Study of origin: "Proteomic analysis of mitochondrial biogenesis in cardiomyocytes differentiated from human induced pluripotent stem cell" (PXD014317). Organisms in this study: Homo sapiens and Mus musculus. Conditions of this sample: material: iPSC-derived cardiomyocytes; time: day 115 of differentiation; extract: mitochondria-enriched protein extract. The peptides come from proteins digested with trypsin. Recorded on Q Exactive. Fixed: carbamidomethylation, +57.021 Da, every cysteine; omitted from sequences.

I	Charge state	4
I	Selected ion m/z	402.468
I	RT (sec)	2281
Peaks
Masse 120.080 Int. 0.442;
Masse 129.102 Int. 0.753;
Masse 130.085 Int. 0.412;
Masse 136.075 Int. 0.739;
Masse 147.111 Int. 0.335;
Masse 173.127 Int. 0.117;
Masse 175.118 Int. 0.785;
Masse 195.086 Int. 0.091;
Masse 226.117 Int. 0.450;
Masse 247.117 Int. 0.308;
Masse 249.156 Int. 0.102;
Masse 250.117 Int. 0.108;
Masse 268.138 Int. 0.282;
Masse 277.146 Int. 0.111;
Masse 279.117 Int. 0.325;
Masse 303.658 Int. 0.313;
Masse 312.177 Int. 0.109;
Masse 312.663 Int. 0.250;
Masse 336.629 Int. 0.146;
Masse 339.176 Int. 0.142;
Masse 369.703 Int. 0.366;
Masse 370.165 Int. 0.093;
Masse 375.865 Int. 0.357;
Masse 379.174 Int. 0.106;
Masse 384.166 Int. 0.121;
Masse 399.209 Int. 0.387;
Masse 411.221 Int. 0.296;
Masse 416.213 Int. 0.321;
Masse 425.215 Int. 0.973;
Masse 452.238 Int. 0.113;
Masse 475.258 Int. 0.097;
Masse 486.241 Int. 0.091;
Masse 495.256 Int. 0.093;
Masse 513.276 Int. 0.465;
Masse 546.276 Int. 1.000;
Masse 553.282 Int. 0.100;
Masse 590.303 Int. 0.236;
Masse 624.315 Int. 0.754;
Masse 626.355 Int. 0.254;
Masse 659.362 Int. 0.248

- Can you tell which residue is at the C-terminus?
  Arginine [R].

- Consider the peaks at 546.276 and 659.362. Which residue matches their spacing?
  The step is 113.086; leucine or isoleucine (L/I) has residue mass 113.084 and matches it.

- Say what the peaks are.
  120.080 [immonium F], 175.118 [y1], 226.117 [internal PQ], 268.138 [b5-H2O++], 277.146 [b5++], 303.658 [b6-H2O++], 312.177 [y2], 312.663 [b6++], 399.209 [y3], 416.213 [b8-H2O++], 425.215 [b8++], 452.238 [b4], 546.276 [y4], 553.282 [b5], 624.315 [b6], 659.362 [y5]

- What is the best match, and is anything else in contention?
  RASHTAPQVLFSHR (firm)

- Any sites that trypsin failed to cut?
  Cleavage did not occur after R1; the total is 1.

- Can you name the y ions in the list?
  y1, y2, y3, y4 and y5.

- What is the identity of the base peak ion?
  At m/z 546.276: y4, corresponding to the last 4 residues (FSHR), charge 1+.